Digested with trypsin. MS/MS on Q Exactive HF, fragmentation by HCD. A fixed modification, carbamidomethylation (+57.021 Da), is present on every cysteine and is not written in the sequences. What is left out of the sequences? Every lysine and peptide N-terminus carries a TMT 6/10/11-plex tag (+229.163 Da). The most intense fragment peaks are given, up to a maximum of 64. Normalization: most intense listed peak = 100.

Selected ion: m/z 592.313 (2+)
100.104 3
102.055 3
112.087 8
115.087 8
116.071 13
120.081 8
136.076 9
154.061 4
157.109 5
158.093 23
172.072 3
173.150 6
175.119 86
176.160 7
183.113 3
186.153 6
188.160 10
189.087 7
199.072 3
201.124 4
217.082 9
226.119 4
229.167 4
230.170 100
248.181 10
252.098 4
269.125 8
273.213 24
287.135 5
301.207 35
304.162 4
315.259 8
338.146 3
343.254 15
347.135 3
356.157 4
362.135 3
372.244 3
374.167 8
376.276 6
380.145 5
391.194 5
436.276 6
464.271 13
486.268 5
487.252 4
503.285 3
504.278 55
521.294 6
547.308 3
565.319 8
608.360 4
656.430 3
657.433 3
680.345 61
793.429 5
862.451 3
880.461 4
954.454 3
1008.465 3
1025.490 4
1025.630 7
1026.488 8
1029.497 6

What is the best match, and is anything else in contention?
AYTDISER
Certainty: 99%
Competing matches: none in contention

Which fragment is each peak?
175.119: y1
304.162: y2
391.194: y3
504.278: y4
301.207: b1
464.271: b2
565.319: b3
680.345: b4
793.429: b5
880.461: b6
157.109: y1-H2O
158.093: y1-NH3
287.135: y2-NH3
374.167: y3-NH3
486.268: y4-H2O
487.252: y4-NH3
547.308: b3-H2O
862.451: b6-H2O
273.213: a1
436.276: a2
183.113: int IS-H2O
189.087: int TD-CO
199.072: int TD-H2O
201.124: int IS
217.082: int TD
362.135: int YTD-H2O
380.145: int YTD
102.055: Imm-E
112.087: Imm-R-NH3
136.076: Imm-Y
230.170: whole tag

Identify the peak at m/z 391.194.
m/z: 391.194 | Ion: y3 | Description: the last 3 residues (SER), charge 1+

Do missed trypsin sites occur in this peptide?
The peptide contains none.

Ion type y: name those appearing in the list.
y1, y2, y3 and y4.